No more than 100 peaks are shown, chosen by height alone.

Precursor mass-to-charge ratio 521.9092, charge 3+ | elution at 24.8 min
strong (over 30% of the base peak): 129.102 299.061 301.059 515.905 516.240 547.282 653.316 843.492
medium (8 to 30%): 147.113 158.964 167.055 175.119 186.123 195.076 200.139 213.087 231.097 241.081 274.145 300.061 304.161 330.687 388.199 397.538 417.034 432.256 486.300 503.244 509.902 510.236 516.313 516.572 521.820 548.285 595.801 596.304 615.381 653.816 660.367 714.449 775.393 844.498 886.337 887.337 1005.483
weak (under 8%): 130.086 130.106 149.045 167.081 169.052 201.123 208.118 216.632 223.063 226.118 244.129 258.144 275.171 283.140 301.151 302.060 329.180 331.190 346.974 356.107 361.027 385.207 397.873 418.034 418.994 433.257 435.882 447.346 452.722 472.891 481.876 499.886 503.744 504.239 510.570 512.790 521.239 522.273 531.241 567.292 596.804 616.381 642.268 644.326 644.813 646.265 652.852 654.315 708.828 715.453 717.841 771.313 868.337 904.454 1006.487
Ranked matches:
* EEDGKTEDIDKER [secure]
Modified residues: none; Molecular formula: C62H102N18O29; Precursor error: -0.2 ppm; Cleavages seen: 12 of 12; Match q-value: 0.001; Measured neutral mass: 1562.706 Da; Residues the ladder does not order: none
Peak identities: y1 = 175.119, internal GK = 186.123, y3-NH3^2 = 208.118, y3^2 = 216.632, a2 = 231.097, b2-H2O = 241.081, internal DK = 244.129, internal KE = 258.144, y4^2 = 274.145, internal DGK = 301.151, y2 = 304.161, y5^2 = 330.687, y5^2 isotope = 331.190, b3-H2O = 356.107, y6^2 = 388.199, y10^3 = 397.538, y10^3 isotope = 397.873, y3 = 432.256, y3 isotope = 433.257, y11^3 = 435.882, y7^2 = 452.722, y8^2 = 503.244, y8^2 isotope = 503.744, precursor-H2O^3 = 515.905, precursor-H2O^3 isotope = 516.240, precursor-H2O^3 2nd isotope = 516.572, y4 = 547.282, y4 isotope = 548.285, y9^2 = 567.292, y10^2 = 595.801, y10^2 isotope = 596.304, y10^2 2nd isotope = 596.804, b6-H2O = 642.268, y11^2 = 653.316, y11^2 isotope = 653.816, y11^2 2nd isotope = 654.315, y5 = 660.367, y12-H2O^2 = 708.828, y12^2 = 717.841, b7-H2O = 771.313, y6 = 775.393, b8-H2O = 886.337, b8-H2O isotope = 887.337, y8 = 1005.483, y8 isotope = 1006.487

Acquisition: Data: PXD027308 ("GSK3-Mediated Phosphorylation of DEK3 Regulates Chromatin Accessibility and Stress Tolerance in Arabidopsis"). Sample source (organism): Arabidopsis thaliana. Experimental condition: material: seedling nuclei; time: 10 days old; genotype: DEK3 T313D-GFP (phospho-mimic); treatment: GFP immunoprecipitation; extract: anti-GFP pull-down of cross-linked nuclear extract. Proteins were proteolysed with trypsin. Peptides were fragmented with HCD and the spectra were recorded on Q Exactive.